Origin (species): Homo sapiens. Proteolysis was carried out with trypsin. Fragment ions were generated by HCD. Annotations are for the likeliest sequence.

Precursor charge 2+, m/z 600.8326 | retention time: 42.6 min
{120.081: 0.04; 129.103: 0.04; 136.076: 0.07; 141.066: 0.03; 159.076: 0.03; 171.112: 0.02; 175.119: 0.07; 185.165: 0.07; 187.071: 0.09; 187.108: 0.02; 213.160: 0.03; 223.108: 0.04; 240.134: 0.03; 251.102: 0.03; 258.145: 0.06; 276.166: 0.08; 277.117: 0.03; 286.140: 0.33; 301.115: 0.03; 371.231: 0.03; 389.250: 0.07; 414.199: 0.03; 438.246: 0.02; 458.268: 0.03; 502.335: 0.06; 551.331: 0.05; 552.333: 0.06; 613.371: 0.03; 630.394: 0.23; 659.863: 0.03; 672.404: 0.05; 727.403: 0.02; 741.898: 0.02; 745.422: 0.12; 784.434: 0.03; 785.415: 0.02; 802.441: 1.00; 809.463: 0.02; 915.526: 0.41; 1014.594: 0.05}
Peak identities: 175.119 -> y1 | 276.166 -> y2 | 389.250 -> y3 | 502.335 -> y4 | 630.394 -> y5 | 745.422 -> y6 | 802.441 -> y7 | 915.526 -> y8 | 458.268 -> y8++ | 1014.594 -> y9 | 187.071 -> b2 | 286.140 -> b3 | 613.371 -> y5-NH3 | 727.403 -> y6-H2O | 784.434 -> y7-H2O | 785.415 -> y7-NH3 | 159.076 -> a2 | 258.145 -> a3 | 171.112 -> int(LG) | 185.165 -> int(VL-CO) | 213.160 -> int(VL) | 301.115 -> int(GDQ) | 414.199 -> int(LGDQ)
Ranking:
1) ADVLGDQLLTR, probability 0.99
Elemental formula: C51H89N15O18; Cleavages seen: 9 of 10; Protein: Leucine-rich repeat-containing protein 27 (LRRC27, Q9C0I9)